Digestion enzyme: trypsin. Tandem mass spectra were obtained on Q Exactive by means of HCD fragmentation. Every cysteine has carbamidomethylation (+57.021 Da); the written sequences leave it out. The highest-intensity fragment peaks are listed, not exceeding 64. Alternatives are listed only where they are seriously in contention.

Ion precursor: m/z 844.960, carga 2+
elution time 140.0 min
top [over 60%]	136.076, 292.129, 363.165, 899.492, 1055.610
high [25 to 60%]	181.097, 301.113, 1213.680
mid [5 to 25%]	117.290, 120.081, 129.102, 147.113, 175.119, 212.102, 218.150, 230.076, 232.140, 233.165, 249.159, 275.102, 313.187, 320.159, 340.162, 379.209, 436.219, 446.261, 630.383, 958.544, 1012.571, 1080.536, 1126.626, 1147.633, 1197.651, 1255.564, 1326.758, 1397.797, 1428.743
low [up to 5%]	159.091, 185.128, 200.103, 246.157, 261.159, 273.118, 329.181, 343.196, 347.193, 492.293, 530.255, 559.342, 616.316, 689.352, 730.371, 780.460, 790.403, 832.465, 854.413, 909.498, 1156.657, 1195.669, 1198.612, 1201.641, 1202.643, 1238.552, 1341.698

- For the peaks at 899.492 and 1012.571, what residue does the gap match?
  It works out to 113.079, which fits leucine or isoleucine (L/I) (residue mass 113.084).

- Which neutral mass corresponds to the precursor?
  It is 1687.905 Da, since (m/z − 1.00728) × 2 gives that value.

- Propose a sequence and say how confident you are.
  LFSGSANLPLSQEVAR
ID confidence: 90%
Competing matches: -

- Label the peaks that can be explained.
  120.081	immonium F
175.119	y1
233.165	a2
246.157	y2
261.159	b2
273.118	int(SAN)
292.129	int(FSG)
329.181	int(LSQ)
689.352	y6
790.403	b8
899.492	y8
1012.571	y9
1126.626	y10
1197.651	y11
1198.612	b12-NH3
1341.698	y13
1428.743	y14

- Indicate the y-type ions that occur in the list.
  y1, y2, y6, y8, y9, y10, y11, y13 and y14.

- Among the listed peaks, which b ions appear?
  b2 and b8.

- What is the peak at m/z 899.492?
  That's y8 at m/z 899.492, in other words the last 8 residues (PLSQEVAR), charge 1+.